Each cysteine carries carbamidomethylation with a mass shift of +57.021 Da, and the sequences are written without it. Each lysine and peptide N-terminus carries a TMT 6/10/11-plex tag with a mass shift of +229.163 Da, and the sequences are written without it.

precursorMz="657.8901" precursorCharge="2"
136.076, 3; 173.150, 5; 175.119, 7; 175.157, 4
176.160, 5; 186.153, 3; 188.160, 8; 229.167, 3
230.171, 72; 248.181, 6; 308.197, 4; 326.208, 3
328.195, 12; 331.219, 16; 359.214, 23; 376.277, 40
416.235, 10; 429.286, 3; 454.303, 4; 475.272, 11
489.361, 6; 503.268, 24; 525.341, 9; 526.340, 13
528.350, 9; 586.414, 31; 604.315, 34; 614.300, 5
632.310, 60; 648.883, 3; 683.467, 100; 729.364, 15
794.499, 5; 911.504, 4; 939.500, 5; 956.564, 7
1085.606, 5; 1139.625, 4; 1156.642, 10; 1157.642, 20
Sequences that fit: {"EGSEPPLK": "high"}
Modified residues: only the fixed ones
Molecular formula: C53[13C]8H101N11[15N]2O18
Calculated mass: 1313.7597 Da
Mass error: +4.5 ppm
Intensity explained: 78%
Backbone bonds with an ion: 7 of 7
Source protein: Cell adhesion molecule 3 (Cadm3, Q99N28)
Position in protein: 268-275
Stretches of unproven order: none
Peak identities: y1 at 376.277; y2 at 489.361; y3 at 586.414; y4 at 683.467; y7 at 956.564; b1 at 359.214; b2 at 416.235; b3 at 503.268; b4 at 632.310; b5 at 729.364; b7 at 939.500; y5-H2O at 794.499; b4-H2O at 614.300; a1 at 331.219; a3 at 475.272; a4 at 604.315; a7 at 911.504; precursor-H2O(2+) at 648.883; PPL internal at 308.197; intact tag at 230.171

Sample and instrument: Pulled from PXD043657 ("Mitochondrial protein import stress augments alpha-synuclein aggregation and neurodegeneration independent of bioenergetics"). Source species: Mus musculus. Recorded for this sample: material: spinal cord, Triton X-100 insoluble fraction; extract: 0.5% Triton X-100 insoluble fraction. The digest was prepared with trypsin. Spectrometer: Orbitrap Fusion Lumos.